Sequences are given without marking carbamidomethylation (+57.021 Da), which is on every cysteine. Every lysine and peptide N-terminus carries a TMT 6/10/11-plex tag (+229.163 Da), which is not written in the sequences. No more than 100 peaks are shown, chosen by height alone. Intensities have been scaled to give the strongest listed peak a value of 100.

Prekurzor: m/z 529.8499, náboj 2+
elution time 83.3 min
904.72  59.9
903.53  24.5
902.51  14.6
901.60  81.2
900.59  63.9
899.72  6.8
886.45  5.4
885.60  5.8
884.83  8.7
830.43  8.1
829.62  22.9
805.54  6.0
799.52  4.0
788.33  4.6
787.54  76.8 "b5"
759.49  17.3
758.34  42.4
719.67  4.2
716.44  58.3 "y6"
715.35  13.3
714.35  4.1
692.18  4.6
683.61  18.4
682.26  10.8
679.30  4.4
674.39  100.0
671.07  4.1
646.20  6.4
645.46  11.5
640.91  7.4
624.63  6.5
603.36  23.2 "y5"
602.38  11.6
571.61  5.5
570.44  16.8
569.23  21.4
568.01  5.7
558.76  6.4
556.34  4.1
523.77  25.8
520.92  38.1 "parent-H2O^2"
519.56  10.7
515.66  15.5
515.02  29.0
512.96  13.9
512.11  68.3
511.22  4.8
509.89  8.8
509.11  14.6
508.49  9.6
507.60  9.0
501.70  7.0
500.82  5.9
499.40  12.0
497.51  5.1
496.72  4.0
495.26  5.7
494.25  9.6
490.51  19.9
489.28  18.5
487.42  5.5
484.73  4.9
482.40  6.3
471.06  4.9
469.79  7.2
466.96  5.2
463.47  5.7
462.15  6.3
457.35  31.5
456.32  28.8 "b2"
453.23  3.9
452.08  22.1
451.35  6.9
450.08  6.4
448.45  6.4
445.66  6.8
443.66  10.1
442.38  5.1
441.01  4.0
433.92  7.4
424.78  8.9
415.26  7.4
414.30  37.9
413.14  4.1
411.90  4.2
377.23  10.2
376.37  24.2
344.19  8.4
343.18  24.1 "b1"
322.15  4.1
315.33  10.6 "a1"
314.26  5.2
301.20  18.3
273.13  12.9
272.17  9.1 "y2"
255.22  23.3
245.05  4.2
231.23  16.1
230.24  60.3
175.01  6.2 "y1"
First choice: IIIAFPR (prob. 0.75)

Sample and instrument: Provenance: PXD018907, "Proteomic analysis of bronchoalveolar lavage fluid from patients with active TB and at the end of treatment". Species of origin: Homo sapiens. BALF supernatant filtered, concentrated, albumin/IgG depleted, acetone precipitated, FASP trypsin digestion, TMT 10-plex labelling, pooled, C18 StageTip high-pH fractionation (10 fractions); nanoLC C18, Orbitrap Fusion Lumos, positive DDA SPS-MS3. The sample: material: bronchoalveolar lavage fluid supernatant; mixed groups: active TB pretreatment and end of treatment in one TMT set; extract: albumin and IgG depleted, C18 StageTip fractionated peptides; fraction: fraction 10. The digestion used trypsin. How were the spectra acquired? On Orbitrap Fusion Lumos, using CID. Fragment tolerance: 0.5 m/z.